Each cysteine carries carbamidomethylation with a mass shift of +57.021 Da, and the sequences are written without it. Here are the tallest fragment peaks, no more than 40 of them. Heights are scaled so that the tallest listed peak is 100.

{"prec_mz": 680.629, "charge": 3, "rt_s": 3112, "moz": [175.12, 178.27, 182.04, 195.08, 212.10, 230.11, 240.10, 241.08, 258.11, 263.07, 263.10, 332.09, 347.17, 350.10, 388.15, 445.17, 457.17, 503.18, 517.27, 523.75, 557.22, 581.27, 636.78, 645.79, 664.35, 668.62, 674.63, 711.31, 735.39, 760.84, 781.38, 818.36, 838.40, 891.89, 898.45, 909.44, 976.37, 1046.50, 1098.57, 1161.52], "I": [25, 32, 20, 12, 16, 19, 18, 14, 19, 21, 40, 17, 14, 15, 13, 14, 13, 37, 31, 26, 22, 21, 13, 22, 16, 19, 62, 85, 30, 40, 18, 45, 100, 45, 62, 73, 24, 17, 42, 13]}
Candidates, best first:
* QEFDVMEDHAGTYGLGDR [0.99]
PTMs: none
Molecular formula: C86H126N24O32S
Intensity explained: 72%
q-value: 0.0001
From protein: Microtubule-associated protein (MAPT, A0A096P681)
Position in protein: 6-23
Observed mass: 2038.865 Da
Assigned peaks:
m/z 175.12: y1
m/z 347.17: y3
m/z 517.27: y5
m/z 781.38: y7
m/z 838.40: y8
m/z 909.44: y9
m/z 1046.50: y10
m/z 523.75: y10^2+
m/z 1161.52: y11
m/z 581.27: y11^2+
m/z 645.79: y12^2+
m/z 711.31: y13^2+
m/z 760.84: y14^2+
m/z 818.36: y15^2+
m/z 891.89: y16^2+
m/z 258.11: b2
m/z 636.78: y12-H2O^2+
m/z 240.10: b2-H2O
m/z 241.08: b2-NH3
m/z 388.15: b3-NH3
m/z 503.18: b4-NH3
m/z 976.37: b8-H2O
m/z 557.22: b9-H2O^2+
m/z 230.11: a2
m/z 674.63: prec-H2O^3+
m/z 263.10: int. FD

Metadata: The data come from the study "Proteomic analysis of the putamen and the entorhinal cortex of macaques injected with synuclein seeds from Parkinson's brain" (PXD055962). Recorded for this sample: organism: Papio (baboon). enzyme=trypsin. Acquisition details: instrument Orbitrap Fusion Lumos, fragmentation HCD.